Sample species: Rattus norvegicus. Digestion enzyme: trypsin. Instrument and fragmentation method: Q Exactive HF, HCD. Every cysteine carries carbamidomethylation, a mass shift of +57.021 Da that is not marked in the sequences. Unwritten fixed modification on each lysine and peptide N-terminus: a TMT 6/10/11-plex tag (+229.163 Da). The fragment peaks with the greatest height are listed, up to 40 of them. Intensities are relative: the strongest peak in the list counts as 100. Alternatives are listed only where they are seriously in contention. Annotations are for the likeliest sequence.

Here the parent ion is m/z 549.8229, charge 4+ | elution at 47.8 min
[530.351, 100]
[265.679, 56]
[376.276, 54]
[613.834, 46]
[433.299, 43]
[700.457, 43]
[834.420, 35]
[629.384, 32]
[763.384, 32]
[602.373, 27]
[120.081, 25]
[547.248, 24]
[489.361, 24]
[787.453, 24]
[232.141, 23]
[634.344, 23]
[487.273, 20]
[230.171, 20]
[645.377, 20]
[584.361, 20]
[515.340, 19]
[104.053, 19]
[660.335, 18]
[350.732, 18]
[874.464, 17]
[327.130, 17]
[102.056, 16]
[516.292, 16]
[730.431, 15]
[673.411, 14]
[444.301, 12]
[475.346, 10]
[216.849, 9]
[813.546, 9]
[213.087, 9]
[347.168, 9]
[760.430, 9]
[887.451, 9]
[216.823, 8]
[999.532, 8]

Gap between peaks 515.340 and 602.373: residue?
The two peaks differ by 87.033; this matches serine (S), residue mass 87.032.

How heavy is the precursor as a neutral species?
2195.262 Da, which is the difference m/z − 1.00728 multiplied by 4.

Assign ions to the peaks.
213.087: int. PD
230.171: whole tag
265.679: y3++
327.130: int. PDN
376.276: y1
433.299: y2
444.301: b2
515.340: b3
530.351: y3
584.361: b4-H2O
602.373: b4
645.377: y4
673.411: b5
730.431: b6
787.453: b7
999.532: b9

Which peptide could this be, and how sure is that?
TLASAGGPDNLVLLDPGK, almost certain

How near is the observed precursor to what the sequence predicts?
Error in ppm: +2.6 (calculated m/z 549.8215).

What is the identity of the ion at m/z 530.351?
The signal at m/z 530.351 is annotated y3: the last 3 residues (PGK), charge 1+.

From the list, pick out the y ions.
y1, y2, y3 and y4.